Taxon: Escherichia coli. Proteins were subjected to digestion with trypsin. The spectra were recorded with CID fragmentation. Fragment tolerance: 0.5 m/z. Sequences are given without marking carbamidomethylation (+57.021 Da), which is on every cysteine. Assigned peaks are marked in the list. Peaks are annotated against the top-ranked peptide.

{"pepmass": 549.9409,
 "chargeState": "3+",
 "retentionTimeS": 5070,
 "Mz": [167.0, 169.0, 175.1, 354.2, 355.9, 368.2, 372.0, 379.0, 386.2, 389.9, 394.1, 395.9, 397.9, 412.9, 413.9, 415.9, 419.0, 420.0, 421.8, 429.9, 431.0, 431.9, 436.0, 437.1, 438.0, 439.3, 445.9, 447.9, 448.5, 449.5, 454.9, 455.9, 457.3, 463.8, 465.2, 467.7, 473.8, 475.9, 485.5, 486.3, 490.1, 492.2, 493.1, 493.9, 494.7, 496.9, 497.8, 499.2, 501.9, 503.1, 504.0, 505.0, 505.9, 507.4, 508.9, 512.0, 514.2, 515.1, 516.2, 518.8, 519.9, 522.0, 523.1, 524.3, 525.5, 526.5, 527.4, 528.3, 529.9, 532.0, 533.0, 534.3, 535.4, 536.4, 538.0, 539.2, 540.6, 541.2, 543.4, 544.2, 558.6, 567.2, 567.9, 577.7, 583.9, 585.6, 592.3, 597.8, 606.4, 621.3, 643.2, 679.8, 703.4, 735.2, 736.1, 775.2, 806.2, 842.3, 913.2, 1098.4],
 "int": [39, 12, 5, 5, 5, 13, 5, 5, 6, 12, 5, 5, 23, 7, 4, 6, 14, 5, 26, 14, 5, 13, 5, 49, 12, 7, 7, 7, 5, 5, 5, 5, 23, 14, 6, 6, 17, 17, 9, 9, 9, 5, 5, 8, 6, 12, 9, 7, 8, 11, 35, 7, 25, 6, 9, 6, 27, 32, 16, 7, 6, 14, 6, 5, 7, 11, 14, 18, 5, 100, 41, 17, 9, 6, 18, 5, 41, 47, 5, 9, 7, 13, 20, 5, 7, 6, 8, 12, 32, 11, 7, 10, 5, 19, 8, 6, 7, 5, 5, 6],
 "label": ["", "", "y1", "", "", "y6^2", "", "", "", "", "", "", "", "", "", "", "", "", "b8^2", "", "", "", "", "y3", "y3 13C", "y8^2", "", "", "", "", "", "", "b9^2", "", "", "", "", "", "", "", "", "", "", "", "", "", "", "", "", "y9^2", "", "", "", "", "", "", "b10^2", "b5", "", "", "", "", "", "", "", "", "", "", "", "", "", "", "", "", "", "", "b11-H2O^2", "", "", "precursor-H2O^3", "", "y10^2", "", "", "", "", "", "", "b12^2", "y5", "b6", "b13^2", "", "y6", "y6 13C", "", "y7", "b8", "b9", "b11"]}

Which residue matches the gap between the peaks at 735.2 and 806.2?
The gap comes to 71.0. The residue that fits is alanine (A), residue mass 71.0.

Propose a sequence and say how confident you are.
* TANEVQQAANAIFDR | secure, 99%

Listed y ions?
y1, y3, y5, y6, y7, y8, y9 and y10.